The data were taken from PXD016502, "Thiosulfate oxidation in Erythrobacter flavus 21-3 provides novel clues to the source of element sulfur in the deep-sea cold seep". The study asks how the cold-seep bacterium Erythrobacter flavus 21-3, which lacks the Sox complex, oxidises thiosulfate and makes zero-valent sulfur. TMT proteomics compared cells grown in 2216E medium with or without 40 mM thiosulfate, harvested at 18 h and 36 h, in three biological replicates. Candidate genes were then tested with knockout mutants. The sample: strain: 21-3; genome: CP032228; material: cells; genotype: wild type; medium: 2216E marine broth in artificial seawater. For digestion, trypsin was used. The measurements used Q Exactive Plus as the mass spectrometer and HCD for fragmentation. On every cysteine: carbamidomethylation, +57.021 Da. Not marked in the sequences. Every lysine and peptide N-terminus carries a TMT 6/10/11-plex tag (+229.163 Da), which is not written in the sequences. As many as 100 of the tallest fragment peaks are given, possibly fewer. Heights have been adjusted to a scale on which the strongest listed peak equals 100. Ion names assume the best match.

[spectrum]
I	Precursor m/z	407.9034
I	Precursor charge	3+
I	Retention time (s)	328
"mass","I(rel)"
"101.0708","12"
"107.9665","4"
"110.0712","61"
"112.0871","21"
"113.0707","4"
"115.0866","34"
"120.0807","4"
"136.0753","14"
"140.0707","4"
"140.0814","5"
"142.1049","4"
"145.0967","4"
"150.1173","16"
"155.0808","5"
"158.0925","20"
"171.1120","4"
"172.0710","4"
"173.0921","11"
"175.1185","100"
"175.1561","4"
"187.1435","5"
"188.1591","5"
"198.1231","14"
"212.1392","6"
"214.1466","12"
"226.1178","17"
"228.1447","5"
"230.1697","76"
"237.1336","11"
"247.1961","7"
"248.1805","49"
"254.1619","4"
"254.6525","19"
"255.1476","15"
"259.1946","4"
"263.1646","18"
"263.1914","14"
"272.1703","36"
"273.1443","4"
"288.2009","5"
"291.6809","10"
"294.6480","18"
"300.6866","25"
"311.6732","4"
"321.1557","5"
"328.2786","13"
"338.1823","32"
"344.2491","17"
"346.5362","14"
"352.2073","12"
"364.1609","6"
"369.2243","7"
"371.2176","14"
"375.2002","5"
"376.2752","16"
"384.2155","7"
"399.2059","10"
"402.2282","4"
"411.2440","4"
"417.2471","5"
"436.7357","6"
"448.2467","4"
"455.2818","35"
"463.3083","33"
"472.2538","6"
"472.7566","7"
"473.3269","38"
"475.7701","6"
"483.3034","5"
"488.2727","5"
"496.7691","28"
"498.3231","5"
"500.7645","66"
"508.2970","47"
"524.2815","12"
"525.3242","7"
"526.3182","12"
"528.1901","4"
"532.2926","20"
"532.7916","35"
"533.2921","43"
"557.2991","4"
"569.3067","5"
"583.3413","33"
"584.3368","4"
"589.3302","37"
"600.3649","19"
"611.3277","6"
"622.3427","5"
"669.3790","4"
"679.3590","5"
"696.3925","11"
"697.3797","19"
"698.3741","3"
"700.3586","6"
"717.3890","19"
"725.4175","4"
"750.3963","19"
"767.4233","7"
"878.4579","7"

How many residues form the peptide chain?
Its length is 9 residues.

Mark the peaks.
y1 175.1185; y2 272.1703; y4 525.3242; y4++ 263.1646; y6 696.3925; y7 767.4233; y7++ 384.2155; y8++ 448.2467; b2 455.2818; b3 526.3182; b4 583.3413; b5 697.3797; b7++ 475.7701; y1-NH3 158.0925; y2-H2O 254.1619; y2-NH3 255.1476; y3-NH3 411.2440; y4-NH3 508.2970; y4-NH3++ 254.6525; y5-NH3 622.3427; y5-NH3++ 311.6732; y7-NH3 750.3963; y8-NH3 878.4579; a3 498.3231; prec-NH3+++ 402.2282; imm Q 101.0708; imm R-NH3 112.0871; tag ion 230.1697

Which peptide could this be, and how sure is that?
PQAGNPRPR
Confidence: very strong, 99%